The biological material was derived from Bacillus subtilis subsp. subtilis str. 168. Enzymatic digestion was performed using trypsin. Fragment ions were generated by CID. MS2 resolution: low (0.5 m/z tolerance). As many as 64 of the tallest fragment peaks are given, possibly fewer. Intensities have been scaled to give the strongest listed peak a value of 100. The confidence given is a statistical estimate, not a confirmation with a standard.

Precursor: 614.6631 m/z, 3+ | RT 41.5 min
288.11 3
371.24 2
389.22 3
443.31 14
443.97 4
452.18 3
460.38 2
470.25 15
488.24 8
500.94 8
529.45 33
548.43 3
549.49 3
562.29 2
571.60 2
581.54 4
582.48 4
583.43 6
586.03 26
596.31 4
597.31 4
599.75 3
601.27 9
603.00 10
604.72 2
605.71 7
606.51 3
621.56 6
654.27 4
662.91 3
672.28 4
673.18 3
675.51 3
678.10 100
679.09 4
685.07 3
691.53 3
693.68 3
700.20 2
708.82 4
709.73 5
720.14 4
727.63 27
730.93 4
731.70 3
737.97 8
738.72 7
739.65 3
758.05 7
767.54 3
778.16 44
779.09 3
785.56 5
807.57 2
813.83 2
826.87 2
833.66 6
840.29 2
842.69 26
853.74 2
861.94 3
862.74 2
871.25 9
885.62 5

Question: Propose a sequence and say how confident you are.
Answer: {"TGETVIAIGDPLGKDLSR": "confident"}

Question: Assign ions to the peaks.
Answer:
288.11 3 b3
371.24 2 ?
389.22 3 b4
443.31 14 y8²⁺
443.97 4 ?
452.18 3 ?
460.38 2 ?
470.25 15 b5-H2O or b10-H2O²⁺
488.24 8 b5
500.94 8 ?
529.45 33 y10²⁺
548.43 3 ?
549.49 3 ?
562.29 2 ?
571.60 2 ?
581.54 4 ?
582.48 4 ?
583.43 6 ?
586.03 26 y11²⁺
596.31 4 ?
597.31 4 ?
599.75 3 ?
601.27 9 b6
603.00 10 ?
604.72 2 ?
605.71 7 ?
606.51 3 ?
621.56 6 ?
654.27 4 ?
662.91 3 ?
672.28 4 b7
673.18 3 ?
675.51 3 y6
678.10 100 y13²⁺
679.09 4 ?
685.07 3 ?
691.53 3 ?
693.68 3 ?
700.20 2 ?
708.82 4 ?
709.73 5 ?
720.14 4 ?
727.63 27 y14²⁺
730.93 4 ?
731.70 3 ?
737.97 8 ?
738.72 7 ?
739.65 3 ?
758.05 7 ?
767.54 3 ?
778.16 44 y15²⁺
779.09 3 ?
785.56 5 b8
807.57 2 ?
813.83 2 ?
826.87 2 ?
833.66 6 ?
840.29 2 ?
842.69 26 y16²⁺ or b9
853.74 2 ?
861.94 3 ?
862.74 2 ?
871.25 9 y17²⁺
885.62 5 y8

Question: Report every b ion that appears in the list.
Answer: b3, b4, b5, b6, b7 and b8.

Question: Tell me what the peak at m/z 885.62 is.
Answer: The signal at m/z 885.62 corresponds to y8, namely the last 8 residues (PLGKDLSR), charge 1+.

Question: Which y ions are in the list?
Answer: y6, y8, y10, y11, y13, y14, y15 and y17.

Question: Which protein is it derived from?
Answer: Serine protease Do-like HtrA (htrA, O34358), residues 234 to 251.